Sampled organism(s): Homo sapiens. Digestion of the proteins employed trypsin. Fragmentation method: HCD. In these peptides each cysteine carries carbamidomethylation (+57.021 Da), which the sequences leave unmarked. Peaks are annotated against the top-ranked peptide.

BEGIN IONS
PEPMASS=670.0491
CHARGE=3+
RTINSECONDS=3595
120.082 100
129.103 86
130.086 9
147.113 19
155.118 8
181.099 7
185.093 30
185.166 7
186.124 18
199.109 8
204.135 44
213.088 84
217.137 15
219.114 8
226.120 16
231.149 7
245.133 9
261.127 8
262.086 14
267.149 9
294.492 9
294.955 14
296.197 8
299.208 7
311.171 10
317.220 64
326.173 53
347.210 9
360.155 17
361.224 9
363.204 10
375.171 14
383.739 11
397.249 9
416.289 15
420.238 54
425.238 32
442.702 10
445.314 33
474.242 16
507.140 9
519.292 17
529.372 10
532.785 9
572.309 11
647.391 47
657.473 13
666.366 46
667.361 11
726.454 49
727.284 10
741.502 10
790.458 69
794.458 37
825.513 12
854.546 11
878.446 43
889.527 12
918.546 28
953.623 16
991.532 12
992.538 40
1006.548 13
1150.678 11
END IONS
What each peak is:
imm F 120.082
b2++ 129.103
y1-NH3 130.086
y1 147.113
y2-H2O 186.124
y2 204.135
y3-H2O 299.208
y3 317.220
internal-PDL 326.173
internal-FPD 360.155
internal-NM[Oxidation]L 375.171
y4 416.289
internal-PDLV 425.238
internal-LVNM[Oxidation] 474.242
y5 529.372
b6 647.391
y7-CH4SO 726.454
y7 790.458
b7 794.458
y8 889.527
b9 1006.548
Best match: KKATAFFPDLVNM[Oxidation]LVLGK
Estimated confidence: 99%
Calculated mass: 2007.1227 Da
Mass error: +1.4 ppm
Protein's organism: Homo sapiens
Neutral mass: 2007.125 Da
Order not fixed by the main ion series: A3-F6, P8-D9, N12-M13